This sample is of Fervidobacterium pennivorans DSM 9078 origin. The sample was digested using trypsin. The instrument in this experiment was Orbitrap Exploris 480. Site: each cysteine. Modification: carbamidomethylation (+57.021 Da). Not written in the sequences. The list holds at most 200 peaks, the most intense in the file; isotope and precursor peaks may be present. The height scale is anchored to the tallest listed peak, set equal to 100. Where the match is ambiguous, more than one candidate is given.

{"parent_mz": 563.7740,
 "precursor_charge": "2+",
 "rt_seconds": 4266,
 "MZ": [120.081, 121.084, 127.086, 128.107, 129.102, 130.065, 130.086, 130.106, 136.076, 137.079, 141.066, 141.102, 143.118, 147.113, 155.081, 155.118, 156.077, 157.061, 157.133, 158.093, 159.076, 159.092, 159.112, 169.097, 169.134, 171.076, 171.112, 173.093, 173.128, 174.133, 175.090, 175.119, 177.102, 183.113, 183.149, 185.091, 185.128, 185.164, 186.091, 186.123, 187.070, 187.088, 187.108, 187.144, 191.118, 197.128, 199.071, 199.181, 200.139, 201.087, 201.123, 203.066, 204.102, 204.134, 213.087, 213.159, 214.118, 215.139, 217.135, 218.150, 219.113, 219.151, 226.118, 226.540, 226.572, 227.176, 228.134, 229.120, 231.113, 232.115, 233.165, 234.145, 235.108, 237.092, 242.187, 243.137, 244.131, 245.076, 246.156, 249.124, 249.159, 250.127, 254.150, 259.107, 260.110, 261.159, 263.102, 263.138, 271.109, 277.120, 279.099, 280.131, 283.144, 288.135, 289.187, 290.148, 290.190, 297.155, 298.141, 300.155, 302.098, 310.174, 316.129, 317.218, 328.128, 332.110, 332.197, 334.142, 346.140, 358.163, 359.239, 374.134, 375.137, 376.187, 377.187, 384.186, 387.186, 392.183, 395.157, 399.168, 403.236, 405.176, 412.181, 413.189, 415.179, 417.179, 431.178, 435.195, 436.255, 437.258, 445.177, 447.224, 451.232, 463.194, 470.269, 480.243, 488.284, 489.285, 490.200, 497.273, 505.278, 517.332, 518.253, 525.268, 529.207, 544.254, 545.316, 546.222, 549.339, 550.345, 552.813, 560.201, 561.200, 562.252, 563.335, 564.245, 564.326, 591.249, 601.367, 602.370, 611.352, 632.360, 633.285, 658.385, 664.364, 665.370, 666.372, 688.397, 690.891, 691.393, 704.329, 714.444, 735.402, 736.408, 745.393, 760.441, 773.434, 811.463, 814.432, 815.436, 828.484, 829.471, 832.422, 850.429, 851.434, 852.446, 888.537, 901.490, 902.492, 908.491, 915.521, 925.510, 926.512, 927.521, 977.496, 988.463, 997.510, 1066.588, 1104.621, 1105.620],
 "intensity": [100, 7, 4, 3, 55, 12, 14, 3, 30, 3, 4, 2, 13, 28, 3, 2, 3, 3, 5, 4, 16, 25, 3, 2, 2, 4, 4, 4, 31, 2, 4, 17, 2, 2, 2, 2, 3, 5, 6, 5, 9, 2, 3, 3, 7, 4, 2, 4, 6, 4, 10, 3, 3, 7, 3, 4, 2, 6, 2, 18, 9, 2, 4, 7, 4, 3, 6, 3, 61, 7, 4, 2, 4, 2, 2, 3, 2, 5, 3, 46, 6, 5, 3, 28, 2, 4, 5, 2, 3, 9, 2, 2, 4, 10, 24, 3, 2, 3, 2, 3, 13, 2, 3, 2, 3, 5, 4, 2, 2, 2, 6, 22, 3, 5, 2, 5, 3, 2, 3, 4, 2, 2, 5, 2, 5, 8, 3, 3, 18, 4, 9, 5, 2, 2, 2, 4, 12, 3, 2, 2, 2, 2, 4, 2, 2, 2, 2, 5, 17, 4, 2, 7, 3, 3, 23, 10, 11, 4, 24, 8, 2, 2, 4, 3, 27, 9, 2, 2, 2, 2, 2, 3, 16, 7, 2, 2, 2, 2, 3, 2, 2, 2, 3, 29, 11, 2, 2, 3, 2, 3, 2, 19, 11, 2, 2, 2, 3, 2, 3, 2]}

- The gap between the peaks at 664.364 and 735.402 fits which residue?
  A difference of 71.038 is observed; it matches alanine (A), residue mass 71.037.

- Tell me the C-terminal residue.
  Lysine [K].

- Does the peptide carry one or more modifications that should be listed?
  No, none to report.

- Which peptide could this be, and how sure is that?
  - EFDADLFAAK, probability 99%

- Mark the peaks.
  - 120.081: imm(F)
- 121.084: imm(F)+i
- 129.102: y1-H2O
- 130.086: y1-NH3
- 130.106: y1-H2O+i
- 147.113: y1
- 159.076: int(DA-CO)
- 187.070: int(DA)
- 191.118: int(FA-CO)
- 200.139: y2-H2O
- 201.123: y2-NH3
- 218.150: y2
- 219.113: int(FA)
- 219.151: y2+i
- 229.120: int(DL)
- 233.165: int(LF-CO)
- 235.108: int(FD-CO)
- 249.124: a2
- 250.127: a2+i
- 259.107: b2-H2O
- 260.110: b2-H2O+i
- 261.159: int(LF)
- 263.102: int(FD)
- 277.120: b2
- 289.187: y3
- 290.148: int(FAA)
- 290.190: y3+i
- 300.155: int(ADL)
- 302.098: int(DAD)
- 332.197: int(LFA)
- 334.142: int(FDA)
- 374.134: b3-H2O
- 375.137: b3-H2O+i
- 376.187: int(DLF)
- 377.187: int(DLF)+i
- 403.236: int(LFAA)
- 415.179: int(DADL)
- 436.255: y4
- 437.258: y4+i
- 447.224: int(ADLF)
- 549.339: y5
- 550.345: y5+i
- 560.201: b5-H2O
- 561.200: b5-H2O+i
- 664.364: y6
- 665.370: y6+i
- 666.372: y6+2i
- 735.402: y7
- 736.408: y7+i
- 832.422: y8-H2O
- 850.429: y8
- 851.434: y8+i

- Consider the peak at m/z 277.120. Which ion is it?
  Ion: b2. m/z: 277.120. Corresponds to the first 2 residues (EF), charge 1+.